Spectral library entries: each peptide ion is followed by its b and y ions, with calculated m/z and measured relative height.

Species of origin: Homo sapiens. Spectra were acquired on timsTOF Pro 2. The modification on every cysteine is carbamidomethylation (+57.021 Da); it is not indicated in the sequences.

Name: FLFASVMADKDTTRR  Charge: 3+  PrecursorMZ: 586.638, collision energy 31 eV
ion 261.160: 38 "b2", ion 533.315: 33 "y4",
ion 596.809: 28 "y10^2+", ion 640.325: 29 "y11^2+",
ion 648.342: 14 "y5", ion 675.843: 100 "y12^2+",
ion 749.378: 72 "y13^2+", ion 776.437: 17 "y6",
ion 805.920: 36 "y14^2+", ion 1225.592: 29 "b11"

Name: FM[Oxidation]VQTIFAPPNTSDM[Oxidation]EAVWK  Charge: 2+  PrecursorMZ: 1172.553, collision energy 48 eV
ion 522.238: 100 "b4", ion 623.286: 64 "b5",
ion 736.370: 47 "b6", ion 954.475: 44 "b8",
ion 1293.578: 47 "y11", ion 1390.631: 58 "y12",
ion 1461.668: 23 "y13"

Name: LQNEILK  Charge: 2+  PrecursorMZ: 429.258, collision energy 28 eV
ion 242.150: 17 "b2", ion 356.193: 50 "b3",
ion 373.281: 71 "y3", ion 485.235: 53 "b4",
ion 502.324: 59 "y4", ion 598.320: 52 "b5",
ion 616.366: 100 "y5", ion 744.425: 71 "y6"

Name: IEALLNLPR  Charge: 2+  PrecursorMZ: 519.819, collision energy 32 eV
ion 243.134: 69 "b2", ion 314.171: 45 "b3",
ion 427.255: 38 "b4", ion 499.299: 95 "y4",
ion 612.383: 72 "y5", ion 725.467: 95 "y6",
ion 767.466: 26 "b7", ion 796.504: 100 "y7",
ion 925.547: 51 "y8"

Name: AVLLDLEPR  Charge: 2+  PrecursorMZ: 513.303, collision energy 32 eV
ion 272.172: 67 "y2", ion 284.197: 86 "b3",
ion 401.214: 40 "y3", ion 512.308: 27 "b5",
ion 514.298: 32 "y4", ion 629.325: 100 "y5",
ion 742.409: 81 "y6", ion 855.493: 48 "y7",
ion 954.562: 38 "y8"

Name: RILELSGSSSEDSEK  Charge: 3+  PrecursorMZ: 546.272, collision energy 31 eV
ion 363.187: 100 "y3", ion 478.214: 29 "y4",
ion 512.319: 65 "b4", ion 625.403: 47 "b5",
ion 694.289: 81 "y6", ion 712.435: 83 "b6",
ion 781.321: 82 "y7", ion 868.353: 48 "y8",
ion 925.375: 83 "y9", ion 1012.407: 79 "y10",
ion 1125.491: 67 "y11"

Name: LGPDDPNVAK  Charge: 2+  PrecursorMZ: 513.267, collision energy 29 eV
ion 317.218: 49 "y3", ion 528.314: 33 "y5",
ion 643.341: 39 "y6", ion 758.368: 41 "y7",
ion 808.384: 51 "b8", ion 855.421: 67 "y8",
ion 912.442: 100 "y9"

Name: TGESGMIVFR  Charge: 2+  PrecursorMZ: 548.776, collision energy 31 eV
ion 375.151: 53 "b4", ion 421.256: 100 "y3",
ion 534.340: 43 "y4", ion 563.213: 38 "b6",
ion 665.380: 52 "y5", ion 722.402: 32 "y6",
ion 809.434: 83 "y7", ion 938.476: 46 "y8",
ion 995.498: 73 "y9"

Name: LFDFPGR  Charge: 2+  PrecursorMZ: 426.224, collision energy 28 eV
ion 232.140: 13 "y2", ion 261.160: 21 "b2",
ion 329.193: 21 "y3", ion 376.187: 30 "b3",
ion 476.262: 30 "y4", ion 591.289: 100 "y5",
ion 738.357: 59 "y6"

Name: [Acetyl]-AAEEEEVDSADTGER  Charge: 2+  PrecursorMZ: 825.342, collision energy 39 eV
ion 572.220: 55 "b5", ion 577.258: 74 "y5",
ion 701.262: 64 "b6", ion 735.327: 64 "y7",
ion 800.331: 49 "b7", ion 850.354: 100 "y8",
ion 949.422: 36 "y9", ion 1078.465: 57 "y10"